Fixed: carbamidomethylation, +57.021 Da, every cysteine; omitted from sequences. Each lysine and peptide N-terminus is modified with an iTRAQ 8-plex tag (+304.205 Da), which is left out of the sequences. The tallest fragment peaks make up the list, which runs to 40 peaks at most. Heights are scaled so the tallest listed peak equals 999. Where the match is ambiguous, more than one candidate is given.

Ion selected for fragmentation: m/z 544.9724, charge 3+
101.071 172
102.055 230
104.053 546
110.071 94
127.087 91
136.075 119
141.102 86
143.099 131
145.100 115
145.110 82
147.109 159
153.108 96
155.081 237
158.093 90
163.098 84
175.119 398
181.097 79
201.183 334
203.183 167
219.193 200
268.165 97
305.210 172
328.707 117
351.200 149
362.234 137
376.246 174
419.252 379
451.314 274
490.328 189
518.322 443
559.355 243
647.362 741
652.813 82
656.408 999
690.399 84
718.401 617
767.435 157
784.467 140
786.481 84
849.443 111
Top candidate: GGVEAMQPGITLR [very strong, 99%]
PTMs: only the fixed ones | Chemical formula: C63[13C]7H121N20[15N]O21S | Calculated monoisotopic mass: 1631.8972 Da | Explained intensity: 71% | Protein match: Aconitase/3-isopropylmalate dehydratase large subunit alpha/beta/alpha domain-containing protein (PCOR1329_LOCUS37197, A0ABN9TAE3) | Position in protein: 168-180 | Precursor neutral mass: 1631.895 Da | Order not fixed by the main ion series: G9-L12
Peak labels:
656.41: y6
647.36: b4
718.40: b5
104.05: imm(M)
518.32: b3
175.12: y1
419.25: b2
559.36: y5
155.08: internal PG
102.06: imm(E)
490.33: a3
101.07: imm(Q)
305.21: cleaved tag
767.44: y7-NH3
784.47: y7
362.23: b1
328.71: y6++
849.44: b6
268.17: internal PGI
127.09: internal PG-CO
158.09: y1-NH3

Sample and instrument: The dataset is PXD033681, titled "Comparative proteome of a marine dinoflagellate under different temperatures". The sample was obtained from Prorocentrum donghaiense. Experimental condition: material: cells; medium: K medium in filtered seawater (30 psu); itraq mix: 19, 22, 25 and 28 °C, two biological replicates each. Protein digestion was performed with trypsin. Fragment spectra were generated by HCD and measured on Q Exactive.